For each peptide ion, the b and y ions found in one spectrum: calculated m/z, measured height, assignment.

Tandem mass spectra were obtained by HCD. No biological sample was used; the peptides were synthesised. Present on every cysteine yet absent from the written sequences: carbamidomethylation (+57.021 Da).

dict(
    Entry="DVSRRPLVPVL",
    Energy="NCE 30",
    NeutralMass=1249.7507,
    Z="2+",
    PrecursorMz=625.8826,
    mz=[132.102, 215.103, 231.170, 328.223, 412.741, 427.292, 458.236, 462.275, 475.319, 510.801, 518.835, 560.335, 568.369, 614.337, 637.428, 711.390, 793.529, 824.474, 923.542],
    RelativeIntensity=[1, 1, 2, 35, 4, 3, 2, 17, 1, 5, 4, 14, 100, 7, 3, 1, 2, 1, 3],
    ion=["y1+", "b2+", "y2+", "y3+", "b7++", "y4+", "b4+", "b8++", "y8++", "b9++", "y9++", "b10++", "y10++", "b5+", "y6+", "b6+", "y7+", "b7+", "b8+"]
)

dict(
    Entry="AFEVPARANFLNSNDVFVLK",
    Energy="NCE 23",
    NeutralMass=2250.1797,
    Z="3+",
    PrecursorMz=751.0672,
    mz=[147.113, 219.113, 260.197, 348.155, 359.265, 447.224, 461.256, 478.751, 506.334, 518.277, 552.285, 574.819, 605.402, 608.827, 665.849, 709.365, 720.429, 771.415, 818.944, 823.900, 834.472, 842.452, 854.462, 873.434, 902.989, 921.504, 946.968, 952.523, 956.495, 996.502, 1017.044, 1035.547, 1090.579, 1103.563, 1148.631, 1216.647, 1295.699],
    RelativeIntensity=[1, 23, 3, 34, 1, 13, 1, 1, 2, 1, 4, 1, 2, 2, 1, 1, 1, 1, 1, 1, 3, 1, 2, 1, 100, 5, 1, 19, 2, 1, 31, 12, 1, 3, 1, 1, 1],
    ion=["y1+", "b2+", "y2+", "b3+", "y3+", "b4+", "y8++", "b9++", "y4+", "y9++", "b10++", "y10++", "y5+", "b11++", "b12++", "b13++", "y6+", "b7+", "y14++", "b15++", "y7+", "b8+", "y15++", "b16++", "y16++", "y8+", "b17++", "y17++", "b9+", "b18++", "y18++", "y9+", "y19++", "b10+", "y10+", "b11+", "y11+"]
)

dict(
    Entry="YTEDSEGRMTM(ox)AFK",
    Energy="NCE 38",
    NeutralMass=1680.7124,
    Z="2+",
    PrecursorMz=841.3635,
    mz=[147.113, 265.118, 294.181, 365.218, 587.273, 938.385, 957.464, 1170.473, 1173.539, 1288.566, 1417.609],
    RelativeIntensity=[100, 47, 85, 27, 14, 23, 16, 15, 15, 21, 14],
    ion=["y1+", "b2+", "y2+", "y3+", "y10++", "b8+", "y8+", "b10+", "y10+", "y11+", "y12+"]
)

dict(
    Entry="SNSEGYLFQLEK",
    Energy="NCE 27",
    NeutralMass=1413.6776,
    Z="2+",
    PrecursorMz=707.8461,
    mz=[147.113, 202.082, 276.155, 289.114, 389.239, 418.157, 470.761, 475.178, 517.298, 607.309, 638.242, 664.366, 751.326, 777.451, 898.394, 940.514, 997.535, 1026.453, 1126.578, 1139.537, 1213.610, 1268.579],
    RelativeIntensity=[14, 80, 16, 25, 25, 6, 1, 2, 26, 4, 3, 57, 3, 59, 1, 28, 100, 1, 30, 1, 47, 1],
    ion=["y1+", "b2+", "y2+", "b3+", "y3+", "b4+", "y7++", "b5+", "y4+", "y10++", "b6+", "y5+", "b7+", "y6+", "b8+", "y7+", "y8+", "b9+", "y9+", "b10+", "y10+", "b11+"]
)

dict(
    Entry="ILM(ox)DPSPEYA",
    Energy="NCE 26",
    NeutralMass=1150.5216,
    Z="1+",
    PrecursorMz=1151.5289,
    mz=[227.175, 253.118, 374.211, 382.161, 479.214, 489.238, 566.246, 586.291, 663.298, 673.323, 770.375, 778.325, 899.418, 925.361, 1038.445, 1062.481],
    RelativeIntensity=[6, 4, 14, 1, 81, 33, 9, 10, 100, 49, 2, 26, 27, 12, 4, 30],
    ion=["b2+", "y2+", "b3+", "y3+", "y4+", "b4+", "y5+", "b5+", "y6+", "b6+", "b7+", "y7+", "b8+", "y8+", "y9+", "b9+"]
)

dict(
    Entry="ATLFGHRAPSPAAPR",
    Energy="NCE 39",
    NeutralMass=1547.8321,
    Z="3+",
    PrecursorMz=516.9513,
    mz=[173.092, 175.119, 256.153, 272.172, 286.176, 343.209, 392.217, 414.246, 461.764, 490.266, 511.299, 530.294, 558.805, 568.304, 598.331, 632.339, 688.881, 695.383, 739.405, 766.421, 783.426, 854.463],
    RelativeIntensity=[15, 16, 9, 10, 1, 5, 2, 9, 8, 1, 23, 15, 73, 1, 7, 100, 40, 27, 6, 22, 1, 1],
    ion=["b2+", "y1+", "y5++", "y2+", "b3+", "y3+", "b7++", "y4+", "y9++", "b5+", "y5+", "y10++", "y11++", "b11++", "y6+", "y12++", "y13++", "y7+", "y14++", "y8+", "b7+", "b8+"]
)

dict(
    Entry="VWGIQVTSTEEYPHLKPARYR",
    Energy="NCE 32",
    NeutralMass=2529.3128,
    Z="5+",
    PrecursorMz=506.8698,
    mz=[175.119, 286.155, 331.690, 343.176, 347.542, 379.893, 395.738, 434.247, 452.280, 456.261, 477.261, 520.276, 520.809, 553.958, 569.336, 582.969, 584.319, 616.651, 650.867, 662.373, 683.388, 715.389, 779.910, 790.468, 830.434, 873.950, 924.474],
    RelativeIntensity=[5, 24, 7, 29, 4, 16, 6, 13, 9, 18, 6, 10, 16, 22, 100, 13, 36, 4, 50, 9, 13, 60, 56, 4, 40, 25, 6],
    ion=["y1+", "b2+", "y5++", "b3+", "y8+++", "y9+++", "y6++", "y10+++", "y7++", "b4+", "y11+++", "y12+++", "y8++", "y13+++", "y9++", "y14+++", "b5+", "y15+++", "y10++", "y5+", "b6+", "y11++", "y12++", "y6+", "y13++", "y14++", "y15++"]
)

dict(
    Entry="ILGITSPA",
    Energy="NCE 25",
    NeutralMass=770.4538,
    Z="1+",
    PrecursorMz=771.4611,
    mz=[187.108, 227.175, 274.140, 284.197, 375.187, 397.281, 488.271, 498.329, 545.293, 585.361, 658.377, 682.413],
    RelativeIntensity=[64, 10, 22, 33, 27, 26, 5, 35, 17, 100, 4, 5],
    ion=["y2+", "b2+", "y3+", "b3+", "y4+", "b4+", "y5+", "b5+", "y6+", "b6+", "y7+", "b7+"]
)

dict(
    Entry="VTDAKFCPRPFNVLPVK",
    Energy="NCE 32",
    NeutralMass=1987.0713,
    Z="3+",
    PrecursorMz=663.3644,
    mz=[147.113, 201.123, 246.181, 258.145, 316.150, 343.234, 387.187, 456.318, 583.856, 662.351, 663.871, 717.353, 737.405, 766.888, 801.453, 823.430, 836.971, 871.956, 894.485, 921.490, 945.009, 1433.699],
    RelativeIntensity=[74, 34, 12, 8, 21, 100, 10, 9, 7, 7, 56, 58, 54, 64, 30, 47, 26, 10, 43, 9, 21, 8],
    ion=["y1+", "b2+", "y2+", "b5++", "b3+", "y3+", "b4+", "y4+", "y10++", "b6+", "y11++", "b12++", "y12++", "b13++", "y13++", "b14++", "y14++", "b15++", "y15++", "b16++", "y16++", "b12+"]
)